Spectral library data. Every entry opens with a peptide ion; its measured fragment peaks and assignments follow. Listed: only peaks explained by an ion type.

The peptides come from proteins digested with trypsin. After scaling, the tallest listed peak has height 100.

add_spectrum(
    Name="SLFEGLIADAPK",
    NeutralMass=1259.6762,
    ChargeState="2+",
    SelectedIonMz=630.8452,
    mzs=np.array([1060.566, 913.500, 895.492, 784.456, 727.435, 614.350, 501.267, 430.232, 348.193, 334.140, 315.204, 244.165, 201.123, 173.128, 147.113, 129.101, 120.080]),
    intensities=np.array([53, 53, 7, 84, 11, 30, 27, 11, 8, 11, 18, 27, 43, 100, 10, 18, 90]),
    ann=["y10", "y9", "y9-H2O", "y8", "y7", "y6", "y5", "y4", "b3", "int FEG", "y3", "y2", "b2", "a2", "y1", "y1-H2O", "imm(F)"]
)
Reliability: fairly confident, 90%
Close rivals: SLFEGLLADAPK (doubtful, 5%)